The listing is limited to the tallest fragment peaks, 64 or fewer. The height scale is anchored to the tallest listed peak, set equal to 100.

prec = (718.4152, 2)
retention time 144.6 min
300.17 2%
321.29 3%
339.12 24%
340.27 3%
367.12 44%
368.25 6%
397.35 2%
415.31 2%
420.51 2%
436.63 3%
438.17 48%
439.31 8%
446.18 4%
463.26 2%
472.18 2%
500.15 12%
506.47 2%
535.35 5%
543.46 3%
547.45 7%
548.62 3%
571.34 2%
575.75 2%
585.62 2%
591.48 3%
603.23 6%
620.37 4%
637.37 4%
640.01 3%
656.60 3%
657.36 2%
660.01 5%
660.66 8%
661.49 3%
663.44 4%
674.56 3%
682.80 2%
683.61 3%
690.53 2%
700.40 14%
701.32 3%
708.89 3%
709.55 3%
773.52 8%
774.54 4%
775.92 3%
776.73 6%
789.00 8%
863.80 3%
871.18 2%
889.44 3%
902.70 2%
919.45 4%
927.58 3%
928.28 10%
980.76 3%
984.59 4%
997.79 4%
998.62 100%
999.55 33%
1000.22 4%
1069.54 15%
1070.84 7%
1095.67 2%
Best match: VN[Ammonia-loss]GIAPGAILTDALK
ID confidence: medium
Observed mass: 1434.816 Da
Ion assignments: 339.12 is a4; 367.12 is b4; 368.25 is b4 iso1; 438.17 is b5; 439.31 is b5 iso1; 446.18 is y4; 500.15 is y10 2+; 547.45 is y5; 548.62 is y5 iso1; 660.66 is y6; 661.49 is y6 iso1; 663.44 is b8; 773.52 is y7; 774.54 is y7 iso1; 889.44 is b10; 998.62 is y10; 999.55 is y10 iso1; 1069.54 is y11

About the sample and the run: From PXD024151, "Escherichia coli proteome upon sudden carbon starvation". This sample is of Escherichia coli origin. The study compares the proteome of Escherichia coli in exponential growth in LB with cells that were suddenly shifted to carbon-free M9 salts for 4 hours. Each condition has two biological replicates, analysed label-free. The digestion used trypsin. How were the spectra acquired? On LTQ Orbitrap Elite, using CID. Fragment m/z values are accurate only to about 0.5.